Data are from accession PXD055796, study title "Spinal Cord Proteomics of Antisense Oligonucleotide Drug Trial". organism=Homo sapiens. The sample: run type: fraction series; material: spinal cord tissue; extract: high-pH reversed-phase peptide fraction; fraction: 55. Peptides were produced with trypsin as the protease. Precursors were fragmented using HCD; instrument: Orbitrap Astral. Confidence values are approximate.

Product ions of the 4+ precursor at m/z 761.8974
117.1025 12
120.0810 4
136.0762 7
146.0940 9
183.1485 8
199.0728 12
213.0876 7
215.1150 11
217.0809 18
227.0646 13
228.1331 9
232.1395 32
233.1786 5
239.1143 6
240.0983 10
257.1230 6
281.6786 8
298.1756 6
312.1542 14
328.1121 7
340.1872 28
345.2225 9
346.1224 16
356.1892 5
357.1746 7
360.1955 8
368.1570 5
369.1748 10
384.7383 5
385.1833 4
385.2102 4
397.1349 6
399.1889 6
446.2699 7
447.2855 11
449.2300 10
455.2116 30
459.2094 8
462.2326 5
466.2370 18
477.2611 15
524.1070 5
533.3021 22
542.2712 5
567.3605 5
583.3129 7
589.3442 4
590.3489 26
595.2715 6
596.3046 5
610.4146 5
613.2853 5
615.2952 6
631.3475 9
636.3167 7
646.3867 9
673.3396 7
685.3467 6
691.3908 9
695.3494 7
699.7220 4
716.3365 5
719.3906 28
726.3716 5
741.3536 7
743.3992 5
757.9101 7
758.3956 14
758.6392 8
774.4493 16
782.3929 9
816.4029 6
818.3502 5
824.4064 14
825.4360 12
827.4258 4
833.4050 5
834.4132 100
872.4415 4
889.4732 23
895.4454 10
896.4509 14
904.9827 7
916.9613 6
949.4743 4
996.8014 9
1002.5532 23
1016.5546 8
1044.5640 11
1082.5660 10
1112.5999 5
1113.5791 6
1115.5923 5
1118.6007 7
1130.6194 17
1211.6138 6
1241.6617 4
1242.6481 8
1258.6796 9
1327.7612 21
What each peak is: 232.1395 is y_2 +GR, 345.2225 is y_3 +I, 446.2699 is y_4 +T, 533.3021 is y_5 +S, 646.3867 is y_6 +L, 774.4493 is y_7 +Q, 889.4732 is y_8 +D, 1002.5532 is y_9 +L, 1130.6194 is y_10 +Q, 1258.6796 is y_11 +Q, 743.3992 is y_13(2+) +VQ, 477.2611 is b_2 +[+304.2071]-DG, 590.3489 is b_3 +L, 719.3906 is b_4 +E, 834.4132 is b_5 +D, 1044.5640 is b_7 +PL, 215.1150 is y_2-NH3, 872.4415 is y_8-NH3, 1112.5999 is y_10-H2O, 1113.5791 is y_10-NH3, 1241.6617 is y_11-NH3, 685.3467 is y_12-NH3(2+), 816.4029 is b_5-H2O, 691.3908 is a_4, 1016.5546 is a_7, 328.1121 is int EDT-H2O, 340.1872 is int PLE, 346.1224 is int EDT, 356.1892 is int VQQ, 357.1746 is int QLD, 385.1833 is int QQQ, 455.2116 is int LEDP, 459.2094 is int LEDT, 613.2853 is int PLEDTG
Match: [+304.2071]-DGLEDPLEDTGLVQQQLDQLSTIGR
Match confidence: 0.99
Modified residues: a TMTpro tag on the N-terminus
Monoisotopic mass: 3043.5634 Da
Precursor mass error: -1.0 ppm
Share of listed intensity explained: 50%
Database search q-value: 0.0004
Taxon: Homo sapiens
Stretches of unproven order: D1-G2, P6-L7, E8-L12, V13-Q14, G24-R25